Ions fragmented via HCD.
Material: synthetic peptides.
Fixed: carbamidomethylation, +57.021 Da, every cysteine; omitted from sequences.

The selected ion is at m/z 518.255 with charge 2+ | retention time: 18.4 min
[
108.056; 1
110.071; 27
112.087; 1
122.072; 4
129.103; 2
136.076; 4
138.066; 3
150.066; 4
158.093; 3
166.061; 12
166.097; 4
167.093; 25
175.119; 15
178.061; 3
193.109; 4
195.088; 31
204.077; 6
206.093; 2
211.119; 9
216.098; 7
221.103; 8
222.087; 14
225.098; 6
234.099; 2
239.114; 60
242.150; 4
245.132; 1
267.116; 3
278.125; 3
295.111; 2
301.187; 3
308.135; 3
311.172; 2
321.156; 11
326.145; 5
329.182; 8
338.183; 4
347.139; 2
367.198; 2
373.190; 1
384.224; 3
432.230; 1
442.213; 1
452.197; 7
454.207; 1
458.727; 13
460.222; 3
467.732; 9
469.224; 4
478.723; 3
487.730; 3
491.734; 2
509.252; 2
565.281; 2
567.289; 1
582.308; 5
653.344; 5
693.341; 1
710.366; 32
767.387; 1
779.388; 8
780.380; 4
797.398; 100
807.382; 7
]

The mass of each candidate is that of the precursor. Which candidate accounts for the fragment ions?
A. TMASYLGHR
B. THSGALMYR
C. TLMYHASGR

B, THSGALMYR. Ion types: b and y; matched: 2 for A, 12 for B and 3 for C.

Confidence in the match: 99%
Ion assignments: 110.07 H immonium, 112.09 R-NH3 immonium, 136.08 Y immonium, 158.09 y1-NH3+, 175.12 y1+, 211.12 a2+, 216.10 internal-SGA, 221.10 b2-H2O+, 225.10 internal-HS, 239.11 b2+, 242.15 internal-GAL, 245.13 internal-LM, 267.12 internal-MY-CO, 295.11 internal-MY, 308.14 b3-H2O+, 321.16 y2-NH3+, 326.15 b3+, 329.18 internal-SGAL, 338.18 y2+, 373.19 internal-GALM, 452.20 y3-NH3+, 454.21 b5+, 458.73 y8-H2O++, 467.73 y8++, 469.22 y3+, 509.25 precursor-H2O++, 565.28 y4-NH3+, 567.29 b6+, 582.31 y4+, 653.34 y5+, 693.34 y6-NH3+, 710.37 y6+, 779.39 y7-H2O+, 797.40 y7+